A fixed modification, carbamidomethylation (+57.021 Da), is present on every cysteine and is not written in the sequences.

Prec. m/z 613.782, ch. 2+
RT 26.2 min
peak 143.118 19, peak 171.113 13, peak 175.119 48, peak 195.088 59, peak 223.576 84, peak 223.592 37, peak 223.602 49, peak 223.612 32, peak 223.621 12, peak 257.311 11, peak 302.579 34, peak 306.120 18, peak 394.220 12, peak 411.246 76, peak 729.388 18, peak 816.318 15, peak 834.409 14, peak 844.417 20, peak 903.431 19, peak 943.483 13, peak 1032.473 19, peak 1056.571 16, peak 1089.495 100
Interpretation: HGETFEDHVR
Match confidence: confident
Runners-up: none in contention
Modified residues: none; Formula: C52H75N17O18; Source protein: diaminopimelate decarboxylase (KK1_010118, A0A151TUY1); Protein positions: 473-482; Order not fixed by the main ion series: T4-D7, H8-V9
Ions assigned:
peak 143.118 19 = n/a, peak 171.113 13 = n/a, peak 175.119 48 = y1, peak 195.088 59 = b2, peak 223.576 84 = n/a, peak 223.592 37 = n/a, peak 223.602 49 = n/a, peak 223.612 32 = n/a, peak 223.621 12 = n/a, peak 257.311 11 = n/a, peak 302.579 34 = n/a, peak 306.120 18 = b3-H2O, peak 394.220 12 = y3-NH3, peak 411.246 76 = y3, peak 729.388 18 = n/a, peak 816.318 15 = b7, peak 834.409 14 = n/a, peak 844.417 20 = n/a, peak 903.431 19 = y7, peak 943.483 13 = n/a, peak 1032.473 19 = y8, peak 1056.571 16 = n/a, peak 1089.495 100 = y9
Probable co-eluting peptide: AVLVDKDQNPK, charge 2, m/z 613.84; its peaks: b2 171.113, y6 729.388, y7 844.417, y8 943.483, y9 1056.571

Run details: Source species: Cajanus cajan. Conditions of this sample: material: leaf. Digestion: trypsin. Spectra from Q Exactive HF.